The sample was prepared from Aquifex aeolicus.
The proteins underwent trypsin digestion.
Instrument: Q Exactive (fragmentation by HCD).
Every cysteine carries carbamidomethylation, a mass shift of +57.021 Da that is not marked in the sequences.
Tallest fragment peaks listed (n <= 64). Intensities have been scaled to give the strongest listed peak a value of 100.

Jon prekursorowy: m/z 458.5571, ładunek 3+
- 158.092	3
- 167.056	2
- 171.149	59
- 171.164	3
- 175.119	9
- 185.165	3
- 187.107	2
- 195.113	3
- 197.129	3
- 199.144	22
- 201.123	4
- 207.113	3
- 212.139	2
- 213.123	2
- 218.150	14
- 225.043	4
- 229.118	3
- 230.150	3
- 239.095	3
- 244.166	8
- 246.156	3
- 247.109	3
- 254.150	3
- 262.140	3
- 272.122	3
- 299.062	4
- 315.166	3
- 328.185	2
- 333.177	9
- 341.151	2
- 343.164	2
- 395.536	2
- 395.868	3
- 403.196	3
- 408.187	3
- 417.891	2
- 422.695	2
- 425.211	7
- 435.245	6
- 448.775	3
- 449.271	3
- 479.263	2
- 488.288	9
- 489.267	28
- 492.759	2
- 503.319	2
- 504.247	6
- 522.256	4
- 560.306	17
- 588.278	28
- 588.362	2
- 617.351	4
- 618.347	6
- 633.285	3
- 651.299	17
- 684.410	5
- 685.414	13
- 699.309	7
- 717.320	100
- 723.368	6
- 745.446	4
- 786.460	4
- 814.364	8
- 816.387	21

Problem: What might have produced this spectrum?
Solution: KYETEYAGVN(deam)AK [0.99]

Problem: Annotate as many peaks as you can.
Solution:
m/z 201.123: y_2-NH3
m/z 218.150: y_2
m/z 272.122: internal GVN(deam)
m/z 315.166: y_3-H2O
m/z 333.177: y_3
m/z 343.164: internal AGVN(deam)
m/z 403.196: b_3-H2O
m/z 489.267: y_5
m/z 504.247: b_4-H2O
m/z 522.256: b_4
m/z 560.306: y_6
m/z 633.285: b_5-H2O
m/z 651.299: b_5
m/z 723.368: y_7
m/z 814.364: b_6

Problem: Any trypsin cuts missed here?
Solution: No cut occurred after K1, so the count is 1.